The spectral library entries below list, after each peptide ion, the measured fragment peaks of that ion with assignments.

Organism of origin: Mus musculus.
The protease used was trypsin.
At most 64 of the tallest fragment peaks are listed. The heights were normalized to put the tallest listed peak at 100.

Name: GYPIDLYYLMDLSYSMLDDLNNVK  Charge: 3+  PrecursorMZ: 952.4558
[104.053,20] imm M
[120.081,29]
[129.102,11] y1-H2O
[130.087,10] y1-NH3
[136.076,100] imm Y
[147.113,17] y1
[175.119,12]
[183.150,21] internal PI-CO
[191.085,6] internal SM-CO
[193.097,27] a2
[201.123,13] internal LS
[211.144,11] internal PI
[217.136,8]
[219.079,7] internal SM
[221.092,8] b2
[223.107,10] internal SY-CO
[229.118,9] internal ID
[246.180,8] y2
[247.075,7] internal MD
[251.102,8] internal SY
[277.154,8] internal LY
[288.133,23]
[298.139,10]
[306.145,9]
[318.145,12] b3
[320.124,9]
[326.171,34] internal PID
[360.159,14] internal LMD
[360.222,13] y3
[392.180,8] internal DLY
[419.226,9]
[429.181,7]
[439.257,18] internal PIDL
[440.217,8] internal LYY
[456.754,7]
[457.240,7] y4-NH3
[474.267,22] y4
[523.223,9] internal YLMD
[546.252,7] b5
[555.240,8] internal DLYY
[587.351,18] y5
[602.316,14] internal PIDLY
[631.344,6] a6
[659.339,13] b6
[668.322,8]
[702.376,21] y6
[737.383,6]
[765.378,20] internal PIDLYY
[790.395,45]
[799.361,9]
[817.403,64] y7
[822.405,11] b7
[878.466,19]
[930.487,51] y8
[985.453,10]
[1061.528,30] y9
[1098.554,10] b9
[1124.544,14]
[1148.559,44] y10
[1306.643,6]
[1311.627,15] y11
[1344.623,6] b11
[1398.656,16] y12
[1579.775,7]
Probability: 99%

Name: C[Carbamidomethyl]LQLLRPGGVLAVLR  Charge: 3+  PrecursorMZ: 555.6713
[101.072,4] imm Q
[112.087,2] imm R-NH3
[116.017,3]
[120.081,7]
[129.102,4]
[133.043,14] a1
[136.076,4]
[143.118,6] internal AV-CO
[147.113,2]
[155.118,6]
[159.092,8]
[159.113,4]
[161.038,4]
[171.113,3] internal AV
[175.119,15] y1
[183.112,7]
[187.087,2]
[201.105,3]
[214.155,3] internal LQ-CO
[228.117,4]
[229.100,12]
[242.150,4] internal LQ
[246.127,81] a2
[253.165,4]
[257.095,2]
[271.177,3] y2-NH3
[272.174,2]
[274.121,13] b2
[291.147,3]
[302.167,4]
[383.277,2] internal LLR
[385.157,2] b3-NH3
[387.272,3] y3
[402.179,8] b3
[441.280,4] y9²⁺
[458.309,8] y4
[458.965,3]
[510.821,3] y10-NH3²⁺
[511.329,3]
[519.333,8] y10²⁺
[544.327,2]
[549.667,2] precursor-H2O³⁺
[550.001,4] precursor-NH3³⁺
[571.398,7] y5
[575.874,26] y11²⁺
[577.331,3]
[632.416,47] y12²⁺
[641.329,6]
[678.928,3]
[687.438,7]
[687.935,22] y13-NH3²⁺
[696.445,100] y13²⁺
[752.986,14] y14²⁺
[754.414,5]
[757.979,2]
[784.495,2] y8
[813.478,2]
[876.489,3]
[881.557,25] y9
[940.492,3]
[1005.607,2]
[1020.634,2] y10-NH3
[1133.717,2] y11-NH3
[1217.766,2]
Probability: 99%

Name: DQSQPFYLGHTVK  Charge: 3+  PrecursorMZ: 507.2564
[101.071,15] imm Q
[105.066,25]
[110.072,44] imm H
[120.081,81] imm F
[129.066,15]
[129.102,46] y1-H2O
[130.086,29] y1-NH3
[133.061,100]
[136.076,75] imm Y
[147.113,41] y1
[158.092,10]
[173.092,14]
[173.129,11]
[175.119,38]
[181.061,21]
[187.107,11]
[195.087,13]
[199.180,49]
[201.087,12]
[201.123,13]
[207.112,11]
[208.071,13]
[209.055,11]
[216.098,30] a2
[217.134,42]
[225.098,47]
[226.081,11] b2-H2O
[227.066,22] b2-NH3
[227.175,15]
[244.092,42] b2
[245.128,27]
[246.180,10] y2
[261.159,12]
[272.168,10]
[278.124,15] internal GHT-H2O
[296.135,21] internal GHT
[313.115,9] b3-H2O
[321.155,20]
[408.192,13] internal PFY
[424.146,10]
[458.236,23]
[485.306,14]
[489.744,14]
[490.265,11]
[530.255,11]
[531.295,32] y9²⁺
[541.310,46] y5
[571.320,37]
[586.812,9] y10-NH3²⁺
[624.249,16]
[654.393,35] y6
[684.401,15]
[718.388,16]
[736.390,13]
[786.413,18]
[787.414,47]
[789.427,49]
[798.433,15]
[817.455,46] y7
[867.484,14]
[900.500,14]
[964.522,19] y8
[991.598,10]
[1061.574,40] y9
Probability: 99%